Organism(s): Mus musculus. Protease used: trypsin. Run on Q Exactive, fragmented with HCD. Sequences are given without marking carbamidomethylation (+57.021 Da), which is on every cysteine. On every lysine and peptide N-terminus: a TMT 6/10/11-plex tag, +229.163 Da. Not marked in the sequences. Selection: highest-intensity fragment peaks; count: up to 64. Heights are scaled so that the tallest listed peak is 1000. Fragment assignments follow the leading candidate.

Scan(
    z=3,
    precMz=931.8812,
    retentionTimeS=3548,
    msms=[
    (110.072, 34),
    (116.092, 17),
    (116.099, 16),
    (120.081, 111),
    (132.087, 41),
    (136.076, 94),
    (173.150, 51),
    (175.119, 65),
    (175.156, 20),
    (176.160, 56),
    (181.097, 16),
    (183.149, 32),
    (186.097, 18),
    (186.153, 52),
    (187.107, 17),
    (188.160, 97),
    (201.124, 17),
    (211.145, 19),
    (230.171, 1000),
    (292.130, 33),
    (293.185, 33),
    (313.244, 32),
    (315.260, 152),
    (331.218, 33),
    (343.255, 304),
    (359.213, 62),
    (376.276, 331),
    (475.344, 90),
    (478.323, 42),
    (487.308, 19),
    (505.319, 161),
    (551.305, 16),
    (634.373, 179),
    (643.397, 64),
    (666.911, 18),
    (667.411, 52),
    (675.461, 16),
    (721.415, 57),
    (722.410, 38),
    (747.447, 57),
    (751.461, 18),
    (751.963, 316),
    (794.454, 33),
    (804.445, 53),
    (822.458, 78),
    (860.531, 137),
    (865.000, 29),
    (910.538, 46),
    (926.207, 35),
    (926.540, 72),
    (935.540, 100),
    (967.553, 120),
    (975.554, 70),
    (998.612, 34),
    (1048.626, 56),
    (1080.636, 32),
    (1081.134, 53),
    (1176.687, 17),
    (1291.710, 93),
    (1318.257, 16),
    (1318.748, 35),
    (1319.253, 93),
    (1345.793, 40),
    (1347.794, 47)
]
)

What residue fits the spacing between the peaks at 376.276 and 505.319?
Subtraction gives 129.043, which matches the residue mass of glutamate (E) (129.043).

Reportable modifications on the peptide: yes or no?
No, none to report.

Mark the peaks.
y(1): 376.28
y(2): 505.32
y(4): 747.45
y(5): 860.53
y(6): 975.55
y(7)(2+): 666.91
y(9)(2+): 751.96
b(1): 343.26
b(3): 634.37
b(4): 721.42
b(5): 822.46
b(6): 935.54
b(7): 1048.63
b(8): 1176.69
b(9): 1291.71
b(13)(2+): 967.55
b(15)(2+): 1080.64
y(2)-H2O: 487.31
y(11)-NH3(2+): 865.00
b(5)-H2O: 804.45
a(1): 315.26
a(2): 478.32
parent-NH3(3+): 926.21
YQ internal: 292.13
DGLK internal: 643.40
immonium Y: 136.08
whole tag: 230.17
parent-NH3(3+)+i: 926.54
b(15)(2+)+i: 1081.13

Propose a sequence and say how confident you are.
LYQSTLLQDGLKDLLEEK
Assignment confidence: 99%

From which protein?
Kelch-like protein 41 (Klhl41, A2AUC9), residues 13 to 30.

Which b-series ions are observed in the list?
b1, b3, b4, b5, b6, b7, b8, b9, b13 and b15.

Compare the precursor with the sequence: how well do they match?
The m/z should be 931.8787 in theory, so the error is +2.6 ppm.

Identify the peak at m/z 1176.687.
m/z 1176.687 represents b(8), namely the first 8 residues (LYQSTLLQ), charge 1+.